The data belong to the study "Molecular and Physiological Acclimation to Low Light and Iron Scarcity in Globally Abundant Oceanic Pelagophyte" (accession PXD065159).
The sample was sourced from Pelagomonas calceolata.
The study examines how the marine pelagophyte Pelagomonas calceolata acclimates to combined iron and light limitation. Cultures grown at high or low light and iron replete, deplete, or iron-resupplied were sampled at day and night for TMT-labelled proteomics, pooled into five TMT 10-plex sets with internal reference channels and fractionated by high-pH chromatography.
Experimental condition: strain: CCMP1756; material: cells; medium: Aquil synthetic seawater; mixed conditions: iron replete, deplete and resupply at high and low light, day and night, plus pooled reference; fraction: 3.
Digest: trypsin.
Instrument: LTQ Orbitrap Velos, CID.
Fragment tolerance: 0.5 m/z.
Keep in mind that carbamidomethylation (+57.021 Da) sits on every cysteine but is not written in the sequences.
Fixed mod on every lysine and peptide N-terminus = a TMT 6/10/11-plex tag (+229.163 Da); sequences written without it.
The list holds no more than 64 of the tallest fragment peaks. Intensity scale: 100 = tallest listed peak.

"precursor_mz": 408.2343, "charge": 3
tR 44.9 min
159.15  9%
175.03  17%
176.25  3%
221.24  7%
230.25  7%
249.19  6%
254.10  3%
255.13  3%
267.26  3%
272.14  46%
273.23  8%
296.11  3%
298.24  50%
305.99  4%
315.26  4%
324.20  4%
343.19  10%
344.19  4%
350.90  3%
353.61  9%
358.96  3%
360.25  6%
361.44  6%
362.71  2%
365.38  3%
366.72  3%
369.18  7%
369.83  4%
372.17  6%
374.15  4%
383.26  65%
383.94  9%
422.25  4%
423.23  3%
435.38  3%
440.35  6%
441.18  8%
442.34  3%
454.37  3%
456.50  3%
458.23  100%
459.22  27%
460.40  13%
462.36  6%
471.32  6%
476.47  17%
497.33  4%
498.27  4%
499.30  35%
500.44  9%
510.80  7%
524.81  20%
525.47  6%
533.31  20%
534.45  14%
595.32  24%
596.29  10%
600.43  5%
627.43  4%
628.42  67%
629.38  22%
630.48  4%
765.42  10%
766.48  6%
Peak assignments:
y1 +R	175.03
y2 +P	272.14
y3 +W	458.23
y4 +H	595.32
y4++	298.24
y5++ +E	362.71
b1 +L	343.19
b3 +GV	499.30
b4 +E	628.42
b5 +H	765.42
b5++	383.26
b6++ +W	476.47
b7++ +P	524.81
y2-H2O	254.10
y5-H2O++	353.61
a1	315.26
a3	471.32
y3-NH3 or y7++	441.18
imm(W)	159.15
y3 13C	459.22
b3 13C	500.44
y4 13C	596.29
b4 13C	629.38
b5 13C	766.48
Best match: LGVEHWPR
Confidence: almost certain, 99%
Modified residues: only the fixed ones
Elemental formula: C54[13C]4H88N15[15N]O13
Monoisotopic mass: 1221.6821 Da
Mass error: -0.9 ppm
Backbone bonds with an ion: 6 of 7
Measured neutral mass: 1221.681 Da
Stretches of unproven order: G2-V3